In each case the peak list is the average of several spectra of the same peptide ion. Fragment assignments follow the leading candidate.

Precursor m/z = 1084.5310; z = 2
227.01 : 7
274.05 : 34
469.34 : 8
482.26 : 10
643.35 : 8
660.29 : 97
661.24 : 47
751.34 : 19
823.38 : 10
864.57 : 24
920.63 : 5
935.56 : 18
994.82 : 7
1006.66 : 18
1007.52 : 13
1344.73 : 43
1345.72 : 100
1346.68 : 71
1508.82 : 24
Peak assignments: 751.34 = y(6), 864.57 = y(7) +L, 935.56 = y(8) +A, 1006.66 = y(9) +A, 1345.72 = y(12) +PEL, 1508.82 = y(13) +Y, 660.29 = b(6), 823.38 = b(7) +Y, 920.63 = b(8) +P, 643.35 = b(6)-NH3, 469.34 = a(5), 661.24 = b(6) isotope, 1007.52 = y(9) isotope, 1346.68 = y(12) isotope
Candidate: Q(pyro)ITGNYYPELAALN(deam)VENFK, probability 0.50 / Q(pyro)ITGNYYPELAALNVEN(deam)FK, probability 0.40
Localization is not certain.
Protein match: Outer membrane protein TolC (tolC, P02930); Position in protein: 206-224

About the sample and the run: Sample organism: Escherichia coli. MS/MS fragmentation: HCD. Fragment tolerance: 0.5 m/z.